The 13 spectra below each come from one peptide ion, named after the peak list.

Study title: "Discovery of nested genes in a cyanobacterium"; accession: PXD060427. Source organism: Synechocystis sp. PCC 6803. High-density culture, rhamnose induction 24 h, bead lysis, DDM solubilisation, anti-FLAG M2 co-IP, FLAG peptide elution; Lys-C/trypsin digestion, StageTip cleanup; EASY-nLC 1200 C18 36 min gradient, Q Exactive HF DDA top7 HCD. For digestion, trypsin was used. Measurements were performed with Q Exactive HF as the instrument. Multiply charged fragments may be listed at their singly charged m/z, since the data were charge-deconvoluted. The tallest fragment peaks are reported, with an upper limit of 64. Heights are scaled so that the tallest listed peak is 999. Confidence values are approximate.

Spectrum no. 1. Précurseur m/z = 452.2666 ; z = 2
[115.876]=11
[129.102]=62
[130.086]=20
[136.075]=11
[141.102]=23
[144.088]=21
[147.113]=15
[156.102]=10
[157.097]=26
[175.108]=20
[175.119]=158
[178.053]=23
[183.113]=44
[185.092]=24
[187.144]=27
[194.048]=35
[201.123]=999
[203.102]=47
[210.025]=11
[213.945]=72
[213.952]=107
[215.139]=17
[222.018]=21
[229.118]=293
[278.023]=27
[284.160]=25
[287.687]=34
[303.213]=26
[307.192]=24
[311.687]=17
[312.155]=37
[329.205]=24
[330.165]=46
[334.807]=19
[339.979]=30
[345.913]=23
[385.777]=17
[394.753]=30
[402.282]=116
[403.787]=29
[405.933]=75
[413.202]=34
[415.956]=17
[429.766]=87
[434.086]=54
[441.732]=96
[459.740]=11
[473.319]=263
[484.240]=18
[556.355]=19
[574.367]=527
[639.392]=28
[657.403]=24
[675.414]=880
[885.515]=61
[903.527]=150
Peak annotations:
y_1: 175.119
y_2: 303.213
y_3: 402.282
y_4: 473.319
y_5: 574.367
y_5²⁺: 287.687
y_6: 675.414
y_7²⁺: 394.753
b_2: 229.118
b_3: 330.165
y_5-H2O: 556.355
y_6-H2O: 657.403
y_6-H2O²⁺: 329.205
b_3-H2O: 312.155
b_4-H2O: 413.202
b_5-H2O: 484.240
a_2: 201.123
prec: 903.527
int(TT-CO): 175.108
int(TT-H2O): 185.092
int(LT-CO): 187.144
int(TT): 203.102
int(LT): 215.139
Potential peptides: {"DLTTAVKR": 0.99}
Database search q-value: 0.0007

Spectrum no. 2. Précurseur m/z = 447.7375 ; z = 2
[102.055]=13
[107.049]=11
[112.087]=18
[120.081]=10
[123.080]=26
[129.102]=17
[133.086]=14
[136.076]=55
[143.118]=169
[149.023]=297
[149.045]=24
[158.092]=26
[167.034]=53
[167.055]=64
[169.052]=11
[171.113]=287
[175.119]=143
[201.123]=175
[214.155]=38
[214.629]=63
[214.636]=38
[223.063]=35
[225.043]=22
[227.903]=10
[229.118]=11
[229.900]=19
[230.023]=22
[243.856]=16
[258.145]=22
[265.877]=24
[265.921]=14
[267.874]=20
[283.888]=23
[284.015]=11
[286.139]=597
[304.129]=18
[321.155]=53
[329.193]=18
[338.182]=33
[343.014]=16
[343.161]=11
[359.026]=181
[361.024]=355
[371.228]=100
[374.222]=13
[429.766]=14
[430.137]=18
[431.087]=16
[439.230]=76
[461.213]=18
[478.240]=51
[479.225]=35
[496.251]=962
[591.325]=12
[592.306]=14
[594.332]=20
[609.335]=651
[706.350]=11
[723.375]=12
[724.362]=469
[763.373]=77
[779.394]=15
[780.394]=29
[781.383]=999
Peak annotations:
y_1: 175.119
y_2: 338.182
y_3: 439.230
y_4: 496.251
y_5: 609.335
y_6: 724.362
y_7: 781.383
b_2: 171.113
b_3: 286.139
y_1-NH3: 158.092
y_2-NH3: 321.155
y_4-H2O: 478.240
y_4-NH3: 479.225
y_5-H2O: 591.325
y_5-NH3: 592.306
y_6-H2O: 706.350
y_7-H2O: 763.373
a_2: 143.118
a_3: 258.145
int(DI-CO): 201.123
int(DI): 229.118
int(GDIG): 343.161
Imm-R-NH3: 112.087
Imm-Y: 136.076
Potential peptides: {"LGDIGTYR": 0.99}
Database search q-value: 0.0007

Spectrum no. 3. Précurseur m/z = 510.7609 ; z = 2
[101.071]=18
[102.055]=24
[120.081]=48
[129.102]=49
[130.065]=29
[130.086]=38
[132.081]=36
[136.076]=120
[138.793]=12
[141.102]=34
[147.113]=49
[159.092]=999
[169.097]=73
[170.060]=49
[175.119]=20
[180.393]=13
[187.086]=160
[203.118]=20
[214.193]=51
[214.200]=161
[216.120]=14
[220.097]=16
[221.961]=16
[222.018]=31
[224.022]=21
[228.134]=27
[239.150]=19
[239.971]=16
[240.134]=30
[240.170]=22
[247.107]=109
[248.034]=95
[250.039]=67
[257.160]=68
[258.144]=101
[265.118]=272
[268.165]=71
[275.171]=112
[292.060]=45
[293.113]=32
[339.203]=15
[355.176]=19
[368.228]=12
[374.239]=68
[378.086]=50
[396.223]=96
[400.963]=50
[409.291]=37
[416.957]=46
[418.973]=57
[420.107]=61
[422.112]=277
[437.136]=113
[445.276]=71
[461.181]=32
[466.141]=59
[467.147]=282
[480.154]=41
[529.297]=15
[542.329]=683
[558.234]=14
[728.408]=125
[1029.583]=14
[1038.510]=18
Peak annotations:
y_1: 147.113
y_2: 275.171
y_3: 374.239
y_4: 445.276
y_5: 542.329
y_6: 728.408
b_2: 293.113
y_1-H2O: 129.102
y_1-NH3: 130.086
y_2-H2O: 257.160
y_2-NH3: 258.144
b_3-H2O: 461.181
b_4-H2O: 558.234
a_1: 102.055
a_2: 265.118
int(PA-CO): 141.102
int(PA): 169.097
int(VQ): 228.134
int(PAV): 268.165
int(WPA): 355.176
int(PAVQ): 396.223
Imm-Q: 101.071
Imm-Y: 136.076
Imm-W: 159.092
Potential peptides: {"EYWPAVQK": 0.99}
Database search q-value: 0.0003

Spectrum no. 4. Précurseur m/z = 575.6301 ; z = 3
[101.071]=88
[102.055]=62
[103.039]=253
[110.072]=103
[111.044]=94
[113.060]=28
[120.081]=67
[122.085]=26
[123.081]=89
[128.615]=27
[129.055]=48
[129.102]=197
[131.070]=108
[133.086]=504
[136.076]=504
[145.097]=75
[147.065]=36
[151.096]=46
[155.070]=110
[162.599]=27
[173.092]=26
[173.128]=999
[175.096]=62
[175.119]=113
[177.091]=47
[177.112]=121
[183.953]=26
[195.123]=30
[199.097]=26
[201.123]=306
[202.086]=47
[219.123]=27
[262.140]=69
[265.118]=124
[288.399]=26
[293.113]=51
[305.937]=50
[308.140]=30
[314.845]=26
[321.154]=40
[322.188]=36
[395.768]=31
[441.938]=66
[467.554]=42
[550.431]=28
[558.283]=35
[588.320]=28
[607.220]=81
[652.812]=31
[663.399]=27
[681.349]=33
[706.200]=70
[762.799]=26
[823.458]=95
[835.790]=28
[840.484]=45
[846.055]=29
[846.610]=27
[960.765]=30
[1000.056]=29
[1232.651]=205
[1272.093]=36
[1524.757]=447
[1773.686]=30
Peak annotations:
y_1: 175.119
y_2: 322.188
y_7: 840.484
y_10²⁺: 588.320
y_11: 1232.651
y_12²⁺: 681.349
y_13: 1524.757
b_2: 201.123
y_7-NH3: 823.458
a_2: 173.128
int(YE-CO): 265.118
int(YE): 293.113
Imm-E: 102.055
Imm-F: 120.081
Imm-Y: 136.076
Potential peptides: {"TVYEGSFTPPARPFR": 0.99}
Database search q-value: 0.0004

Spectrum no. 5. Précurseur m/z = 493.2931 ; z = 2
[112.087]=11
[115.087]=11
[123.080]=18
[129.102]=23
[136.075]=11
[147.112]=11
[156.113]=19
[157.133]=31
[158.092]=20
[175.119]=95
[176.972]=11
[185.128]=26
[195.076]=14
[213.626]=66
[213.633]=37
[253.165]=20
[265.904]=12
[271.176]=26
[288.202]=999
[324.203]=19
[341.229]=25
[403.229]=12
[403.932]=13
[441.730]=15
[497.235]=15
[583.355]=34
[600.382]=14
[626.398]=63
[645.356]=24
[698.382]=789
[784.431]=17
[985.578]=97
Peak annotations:
y_1: 175.119
y_2: 288.202
y_3: 403.229
y_5: 645.356
b_2: 185.128
b_3: 341.229
b_5: 583.355
b_6: 698.382
y_1-NH3: 158.092
y_2-NH3: 271.176
y_6-NH3: 784.431
b_3-NH3: 324.203
a_2: 157.133
prec: 985.578
Imm-R-NH3: 112.087
Potential peptides: {"ALRLEDIR": 0.99}
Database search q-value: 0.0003

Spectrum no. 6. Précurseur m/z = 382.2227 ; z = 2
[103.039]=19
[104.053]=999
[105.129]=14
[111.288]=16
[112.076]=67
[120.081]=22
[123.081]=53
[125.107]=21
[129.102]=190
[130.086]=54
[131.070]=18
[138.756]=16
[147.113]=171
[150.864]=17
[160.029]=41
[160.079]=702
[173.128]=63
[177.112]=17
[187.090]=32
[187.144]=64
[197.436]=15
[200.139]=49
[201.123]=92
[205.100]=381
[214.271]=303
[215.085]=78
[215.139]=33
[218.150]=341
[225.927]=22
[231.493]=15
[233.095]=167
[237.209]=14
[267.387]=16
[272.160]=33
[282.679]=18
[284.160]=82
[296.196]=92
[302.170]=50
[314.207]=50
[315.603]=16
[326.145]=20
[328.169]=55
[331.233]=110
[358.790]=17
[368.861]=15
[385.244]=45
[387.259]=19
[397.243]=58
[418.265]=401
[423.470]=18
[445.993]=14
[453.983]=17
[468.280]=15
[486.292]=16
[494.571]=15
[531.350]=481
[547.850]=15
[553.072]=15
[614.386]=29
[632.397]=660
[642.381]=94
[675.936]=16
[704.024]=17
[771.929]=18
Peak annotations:
y_1: 147.113
y_2: 218.150
y_3: 331.233
y_4: 418.265
y_5: 531.350
y_6: 632.397
b_2: 233.095
y_1-H2O: 129.102
y_1-NH3: 130.086
y_2-H2O: 200.139
y_2-NH3: 201.123
y_3-NH3: 314.207
y_6-H2O: 614.386
b_2-H2O: 215.085
b_3-H2O: 328.169
a_2: 205.100
int(TL-CO): 187.144
int(TL): 215.139
int(SIA): 272.160
int(TLS-H2O): 284.160
int(TLS): 302.170
int(LSIA): 385.244
Imm-M: 104.053
Potential peptides: {"MTLSIAK": 0.99}
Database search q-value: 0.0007

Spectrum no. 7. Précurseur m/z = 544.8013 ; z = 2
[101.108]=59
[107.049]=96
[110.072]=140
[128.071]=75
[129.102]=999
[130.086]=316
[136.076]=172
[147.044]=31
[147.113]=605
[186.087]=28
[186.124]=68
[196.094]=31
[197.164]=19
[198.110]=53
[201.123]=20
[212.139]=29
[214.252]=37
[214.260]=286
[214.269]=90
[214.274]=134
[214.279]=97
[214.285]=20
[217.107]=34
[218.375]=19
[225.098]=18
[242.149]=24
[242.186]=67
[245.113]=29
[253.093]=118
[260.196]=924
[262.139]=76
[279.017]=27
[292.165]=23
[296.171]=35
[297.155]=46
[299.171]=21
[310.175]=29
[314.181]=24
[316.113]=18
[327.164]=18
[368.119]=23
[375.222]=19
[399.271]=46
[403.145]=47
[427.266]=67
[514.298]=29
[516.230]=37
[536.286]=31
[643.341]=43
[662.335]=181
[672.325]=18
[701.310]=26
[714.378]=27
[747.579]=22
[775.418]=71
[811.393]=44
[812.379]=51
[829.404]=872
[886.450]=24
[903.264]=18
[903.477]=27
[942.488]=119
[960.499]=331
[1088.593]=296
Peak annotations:
y_1: 147.113
y_2: 260.196
y_3: 375.222
y_6: 662.335
y_7: 775.418
y_8: 903.477
y_9: 960.499
b_2: 186.124
b_3: 314.181
b_4: 427.266
b_5: 514.298
b_6: 643.341
b_7: 714.378
b_8: 829.404
b_9: 942.488
y_1-H2O: 129.102
y_1-NH3: 130.086
y_2-H2O: 242.186
y_8-NH3: 886.450
b_3-H2O: 296.171
b_3-NH3: 297.155
b_8-H2O: 811.393
b_8-NH3: 812.379
a_1: 101.108
a_4: 399.271
prec-NH3²⁺: 536.286
prec: 1088.593
int(GQ): 186.087
int(IS): 201.123
int(QI): 242.149
int(GQI): 299.171
int(EAD): 316.113
int(SEAD): 403.145
Potential peptides: {"KGQISEADIK": 0.99}
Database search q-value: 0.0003

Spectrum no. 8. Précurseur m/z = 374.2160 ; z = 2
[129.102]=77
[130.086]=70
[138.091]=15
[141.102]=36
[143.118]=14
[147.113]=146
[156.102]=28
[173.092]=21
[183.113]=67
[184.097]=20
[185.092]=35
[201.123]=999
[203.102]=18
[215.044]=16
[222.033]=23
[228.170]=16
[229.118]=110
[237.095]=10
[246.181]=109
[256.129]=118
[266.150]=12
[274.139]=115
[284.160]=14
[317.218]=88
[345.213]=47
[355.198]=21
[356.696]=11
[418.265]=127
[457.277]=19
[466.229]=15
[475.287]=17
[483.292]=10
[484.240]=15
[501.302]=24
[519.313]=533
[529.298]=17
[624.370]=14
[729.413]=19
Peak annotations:
y_1: 147.113
y_2: 246.181
y_3: 317.218
y_4: 418.265
y_5: 519.313
b_2: 229.118
y_1-H2O: 129.102
y_1-NH3: 130.086
y_2-H2O: 228.170
y_5-H2O: 501.302
b_5-H2O: 484.240
a_2: 201.123
int(TA): 173.092
int(TT-H2O): 185.092
int(TT): 203.102
int(TTA-H2O): 256.129
int(TTA): 274.139
Potential peptides: {"DLTTAVK": 0.99}
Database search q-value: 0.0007

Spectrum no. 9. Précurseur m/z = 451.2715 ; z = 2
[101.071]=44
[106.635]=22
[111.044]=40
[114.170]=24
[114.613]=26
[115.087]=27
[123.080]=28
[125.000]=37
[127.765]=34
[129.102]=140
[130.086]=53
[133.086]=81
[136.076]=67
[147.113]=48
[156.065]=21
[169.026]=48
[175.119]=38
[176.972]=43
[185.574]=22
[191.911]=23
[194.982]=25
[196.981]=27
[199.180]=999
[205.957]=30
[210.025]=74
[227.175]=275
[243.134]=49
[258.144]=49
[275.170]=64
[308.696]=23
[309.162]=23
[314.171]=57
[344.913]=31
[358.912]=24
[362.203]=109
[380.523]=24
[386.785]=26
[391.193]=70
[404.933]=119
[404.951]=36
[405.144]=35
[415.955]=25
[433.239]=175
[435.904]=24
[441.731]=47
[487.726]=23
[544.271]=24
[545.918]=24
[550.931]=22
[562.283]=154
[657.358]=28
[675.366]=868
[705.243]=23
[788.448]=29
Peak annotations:
y_1: 147.113
y_2: 275.170
y_3: 362.203
y_4: 433.239
y_5: 562.283
y_6: 675.366
y_7: 788.448
b_2: 227.175
y_1-H2O: 129.102
y_1-NH3: 130.086
y_2-NH3: 258.144
y_5-H2O: 544.271
y_6-H2O: 657.358
a_2: 199.180
int(LE): 243.134
int(LEA): 314.171
Imm-Q: 101.071
Potential peptides: {"LILEASQK": 0.99}
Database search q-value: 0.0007

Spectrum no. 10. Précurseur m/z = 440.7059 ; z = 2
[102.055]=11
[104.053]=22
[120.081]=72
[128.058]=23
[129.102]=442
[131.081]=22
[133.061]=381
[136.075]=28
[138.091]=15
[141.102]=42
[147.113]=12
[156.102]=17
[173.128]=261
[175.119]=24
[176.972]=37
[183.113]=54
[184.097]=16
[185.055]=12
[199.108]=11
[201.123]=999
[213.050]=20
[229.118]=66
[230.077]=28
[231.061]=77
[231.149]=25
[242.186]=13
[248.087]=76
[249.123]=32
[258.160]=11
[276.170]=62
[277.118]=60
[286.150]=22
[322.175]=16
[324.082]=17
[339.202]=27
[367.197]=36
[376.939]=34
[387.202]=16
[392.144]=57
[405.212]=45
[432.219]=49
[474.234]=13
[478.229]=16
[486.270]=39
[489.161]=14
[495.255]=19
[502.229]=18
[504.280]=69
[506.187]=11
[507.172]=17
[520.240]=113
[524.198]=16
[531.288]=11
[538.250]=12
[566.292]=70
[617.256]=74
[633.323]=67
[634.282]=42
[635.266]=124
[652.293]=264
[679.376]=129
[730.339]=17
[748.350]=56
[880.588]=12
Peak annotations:
y_1: 133.061
y_2: 248.087
y_4: 524.198
y_5: 652.293
b_2: 229.118
b_4: 504.280
b_5: 633.323
b_6: 748.350
y_2-H2O: 230.077
y_2-NH3: 231.061
y_4-H2O: 506.187
y_4-NH3: 507.172
y_5-H2O: 634.282
y_5-NH3: 635.266
b_3-H2O: 339.202
b_4-H2O: 486.270
b_6-H2O: 730.339
a_2: 201.123
int(LK): 242.186
int(FE-CO): 249.123
int(KF): 276.170
int(FE): 277.118
int(KFE-H2O): 387.202
int(FED): 392.144
int(KFE): 405.212
int(KFED): 520.240
Imm-E: 102.055
Imm-F: 120.081
Potential peptides: {"DLKFEDN": 0.98}
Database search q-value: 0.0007

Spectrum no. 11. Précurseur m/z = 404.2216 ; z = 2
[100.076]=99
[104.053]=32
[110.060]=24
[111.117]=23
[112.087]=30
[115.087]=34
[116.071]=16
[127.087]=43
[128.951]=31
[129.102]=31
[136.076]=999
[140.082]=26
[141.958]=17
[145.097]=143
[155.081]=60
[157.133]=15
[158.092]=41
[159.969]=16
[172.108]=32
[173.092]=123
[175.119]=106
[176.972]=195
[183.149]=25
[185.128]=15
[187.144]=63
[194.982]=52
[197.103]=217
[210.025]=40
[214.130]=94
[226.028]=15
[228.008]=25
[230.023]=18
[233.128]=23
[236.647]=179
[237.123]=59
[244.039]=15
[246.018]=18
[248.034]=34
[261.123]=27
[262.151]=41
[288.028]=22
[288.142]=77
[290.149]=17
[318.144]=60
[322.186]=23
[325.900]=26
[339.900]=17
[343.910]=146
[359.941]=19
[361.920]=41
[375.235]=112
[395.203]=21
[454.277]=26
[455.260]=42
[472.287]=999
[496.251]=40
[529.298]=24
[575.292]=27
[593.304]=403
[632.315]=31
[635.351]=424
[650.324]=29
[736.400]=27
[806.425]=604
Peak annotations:
y_1: 175.119
y_2: 262.151
y_3: 375.235
y_4: 472.287
y_4²⁺: 236.647
y_5: 635.351
y_6: 736.400
b_2: 173.092
y_1-NH3: 158.092
y_4-H2O: 454.277
y_4-NH3: 455.260
b_2-H2O: 155.081
b_3-H2O: 318.144
a_2: 145.097
int(YP-CO): 233.128
int(YP): 261.123
Imm-R-NH3: 112.087
Imm-Y: 136.076
Potential peptides: {"ATYPLSR": 0.99}
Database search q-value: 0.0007

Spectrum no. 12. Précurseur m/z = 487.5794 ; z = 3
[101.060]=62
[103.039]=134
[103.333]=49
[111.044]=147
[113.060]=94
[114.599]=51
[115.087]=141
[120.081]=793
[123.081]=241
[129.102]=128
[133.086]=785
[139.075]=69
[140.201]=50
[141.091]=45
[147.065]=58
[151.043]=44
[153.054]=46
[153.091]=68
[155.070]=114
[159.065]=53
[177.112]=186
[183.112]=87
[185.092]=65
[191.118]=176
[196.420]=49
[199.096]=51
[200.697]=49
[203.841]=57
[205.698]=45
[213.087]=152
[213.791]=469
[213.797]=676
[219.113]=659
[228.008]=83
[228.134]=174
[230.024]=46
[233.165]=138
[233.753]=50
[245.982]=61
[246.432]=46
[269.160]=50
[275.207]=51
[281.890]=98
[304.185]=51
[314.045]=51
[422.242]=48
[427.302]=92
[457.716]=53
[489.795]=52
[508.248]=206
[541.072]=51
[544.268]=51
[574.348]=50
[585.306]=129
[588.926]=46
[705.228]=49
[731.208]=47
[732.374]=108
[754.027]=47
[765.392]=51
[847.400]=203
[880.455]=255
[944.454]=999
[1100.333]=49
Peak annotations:
y_2: 275.207
y_3: 422.242
y_4: 585.306
y_5: 732.374
y_6: 847.400
y_7: 944.454
y_8²⁺: 508.248
b_3: 228.134
y_1-H2O: 129.102
y_7-CH4SO: 880.455
Imm-F: 120.081
Potential peptides: {"GGLFAAPDFYM[+15.9949]KK": 0.99}
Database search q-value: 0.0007

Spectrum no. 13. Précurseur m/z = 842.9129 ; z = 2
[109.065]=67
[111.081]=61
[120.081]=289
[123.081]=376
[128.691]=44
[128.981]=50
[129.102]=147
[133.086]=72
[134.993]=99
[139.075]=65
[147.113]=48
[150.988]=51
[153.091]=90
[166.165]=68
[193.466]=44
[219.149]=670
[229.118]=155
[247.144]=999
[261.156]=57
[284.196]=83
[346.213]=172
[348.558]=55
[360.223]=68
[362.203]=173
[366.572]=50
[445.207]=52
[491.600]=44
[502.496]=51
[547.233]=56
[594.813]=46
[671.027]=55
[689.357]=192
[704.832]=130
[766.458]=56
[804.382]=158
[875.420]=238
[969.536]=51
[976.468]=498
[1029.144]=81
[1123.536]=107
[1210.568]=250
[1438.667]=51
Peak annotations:
y_1: 147.113
y_2: 261.156
y_3: 362.203
y_7: 689.357
y_8: 804.382
y_9: 875.420
y_10: 976.468
y_11: 1123.536
y_12: 1210.568
y_14: 1438.667
b_2: 247.144
b_3: 346.213
y_1-H2O: 129.102
a_2: 219.149
int(VE): 229.118
Imm-F: 120.081
Potential peptides: {"VFVESFTADGGNVTNK": 0.99}
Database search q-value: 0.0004